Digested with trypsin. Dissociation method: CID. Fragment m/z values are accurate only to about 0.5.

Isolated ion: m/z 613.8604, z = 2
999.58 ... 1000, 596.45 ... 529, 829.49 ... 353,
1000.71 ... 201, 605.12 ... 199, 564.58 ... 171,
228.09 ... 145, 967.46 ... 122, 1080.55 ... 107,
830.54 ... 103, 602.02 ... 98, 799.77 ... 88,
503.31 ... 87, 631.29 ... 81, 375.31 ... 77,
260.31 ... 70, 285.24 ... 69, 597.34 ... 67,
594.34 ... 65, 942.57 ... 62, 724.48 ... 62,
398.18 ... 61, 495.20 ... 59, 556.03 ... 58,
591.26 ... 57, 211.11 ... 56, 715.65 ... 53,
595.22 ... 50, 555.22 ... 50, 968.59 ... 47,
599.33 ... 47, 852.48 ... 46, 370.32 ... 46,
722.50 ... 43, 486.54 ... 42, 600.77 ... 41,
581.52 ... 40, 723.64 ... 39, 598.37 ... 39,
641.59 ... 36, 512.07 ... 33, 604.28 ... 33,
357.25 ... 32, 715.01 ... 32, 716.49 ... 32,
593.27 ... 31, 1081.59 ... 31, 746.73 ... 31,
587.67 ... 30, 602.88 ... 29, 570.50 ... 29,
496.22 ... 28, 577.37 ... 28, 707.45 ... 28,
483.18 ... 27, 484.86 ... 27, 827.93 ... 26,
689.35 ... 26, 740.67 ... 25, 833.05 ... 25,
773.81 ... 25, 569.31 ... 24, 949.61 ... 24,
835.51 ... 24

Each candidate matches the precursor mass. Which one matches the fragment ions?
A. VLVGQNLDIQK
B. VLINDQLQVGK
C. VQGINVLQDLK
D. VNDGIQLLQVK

Option C, VQGINVLQDLK. Matched ions (b and y): 4 for A, 3 for B, 16 for C and 4 for D.

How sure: 99%
Explained peaks: b2-NH3 211.11 | b2 228.09 | y2 260.31 | b3 285.24 | y3-H2O 357.25 | a4 370.32 | y3 375.31 | b4 398.18 | b5-NH3 495.20 | y4 503.31 | y10++ 564.58 | b6-H2O 593.27 | b6-NH3 594.34 | y5-NH3 599.33 | prec-H2O++ 605.12 | b7-NH3 707.45 | b7 724.48 | y7 829.49 | y7 iso1 830.54 | b8-NH3 835.51 | b8 852.48 | y8 942.57 | b9-H2O 949.61 | b9 967.46 | b9 iso1 968.59 | y9 999.58 | y9 iso1 1000.71 | b10 1080.55 | b10 iso1 1081.59